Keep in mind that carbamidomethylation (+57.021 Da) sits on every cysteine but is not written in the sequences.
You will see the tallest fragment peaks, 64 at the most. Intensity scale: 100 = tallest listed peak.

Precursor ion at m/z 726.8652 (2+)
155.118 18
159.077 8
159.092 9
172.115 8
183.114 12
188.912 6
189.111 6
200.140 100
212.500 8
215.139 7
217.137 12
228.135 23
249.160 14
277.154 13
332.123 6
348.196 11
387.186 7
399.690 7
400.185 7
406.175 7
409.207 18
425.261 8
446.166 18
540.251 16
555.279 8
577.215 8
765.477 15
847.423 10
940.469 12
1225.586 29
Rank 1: NIGDITIWMFDK
Estimated confidence: 90%
Chemical formula: C67H101N15O19S
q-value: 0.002
Measured neutral mass: 1451.716 Da
Cleavage: one end was not made by the enzyme
Stretches of unproven order: N1-I2, G3-D4, T6-W8, F10-K12
Annotated peaks: 159.092: immonium W, 200.140: a2, 215.139: IT internal, 228.135: b2, 387.186: GDIT internal, 400.185: b4, 409.207: y3, 540.251: y4, 940.469: y7, 1225.586: y10

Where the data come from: Experimental condition: organism: Plasmodium falciparum; strain: NF54; extract: streptavidin pull-down of biotinylated proteins; method: nanoLC-MS/MS Orbitrap Exploris 480 DDA positive mode. The peptides come from proteins digested with trypsin. The spectra were recorded with HCD fragmentation.